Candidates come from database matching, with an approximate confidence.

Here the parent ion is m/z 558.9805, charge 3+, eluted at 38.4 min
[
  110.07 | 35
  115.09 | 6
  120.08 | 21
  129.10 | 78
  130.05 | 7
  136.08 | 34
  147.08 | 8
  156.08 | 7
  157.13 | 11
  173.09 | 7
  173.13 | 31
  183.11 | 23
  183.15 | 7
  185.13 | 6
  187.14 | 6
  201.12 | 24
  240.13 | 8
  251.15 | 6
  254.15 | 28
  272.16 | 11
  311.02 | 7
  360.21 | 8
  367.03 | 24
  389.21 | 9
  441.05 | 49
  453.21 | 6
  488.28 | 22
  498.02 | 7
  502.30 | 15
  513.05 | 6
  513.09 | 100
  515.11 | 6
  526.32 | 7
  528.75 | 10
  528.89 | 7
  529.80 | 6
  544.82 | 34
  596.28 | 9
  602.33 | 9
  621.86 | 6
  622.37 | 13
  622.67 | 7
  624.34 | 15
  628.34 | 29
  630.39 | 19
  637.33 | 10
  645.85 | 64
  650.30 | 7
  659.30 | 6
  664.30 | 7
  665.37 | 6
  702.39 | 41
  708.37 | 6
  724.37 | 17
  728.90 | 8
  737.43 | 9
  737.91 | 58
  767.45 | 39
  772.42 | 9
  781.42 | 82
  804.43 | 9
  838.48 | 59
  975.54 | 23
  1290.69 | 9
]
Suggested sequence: LSALSDLHAHKLRVD
Assignment confidence: 99%
Modifications: none; Intensity explained: 55%; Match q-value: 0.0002; Precursor neutral mass: 1673.920 Da; Order taken from the database: R13-D15
Ions assigned:
mz,ion
110.07,immonium H
157.13,int. AL-CO
173.13,a_2
183.11,b_2-H2O
185.13,int. AL
201.12,b_2
251.15,int. LH
254.15,b_3-H2O
272.16,b_3
389.21,y_3
453.21,int. SDLH
488.28,y_8++
502.30,y_4
544.82,y_9++
602.33,y_10++
630.39,y_5
637.33,y_11-NH3++
645.85,y_11++
702.39,y_12++
728.90,y_13-H2O++
737.91,y_13++
767.45,y_6
772.42,y_14-H2O++
781.42,y_14++
838.48,y_7
975.54,y_8
1290.69,y_11

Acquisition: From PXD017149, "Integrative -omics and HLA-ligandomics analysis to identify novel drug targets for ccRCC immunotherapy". The sample was obtained from Homo sapiens. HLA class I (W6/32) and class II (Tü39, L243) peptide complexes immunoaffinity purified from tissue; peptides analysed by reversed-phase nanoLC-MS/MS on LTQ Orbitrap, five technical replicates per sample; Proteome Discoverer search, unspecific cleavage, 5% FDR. Recorded for this sample: material: tumor tissue; clinical group: clear cell renal cell carcinoma; extract: HLA class II peptides (Tü39 and L243 immunoprecipitation). These are peptides measured without any protease digest. MS instrument: LTQ Orbitrap | fragmentation: HCD.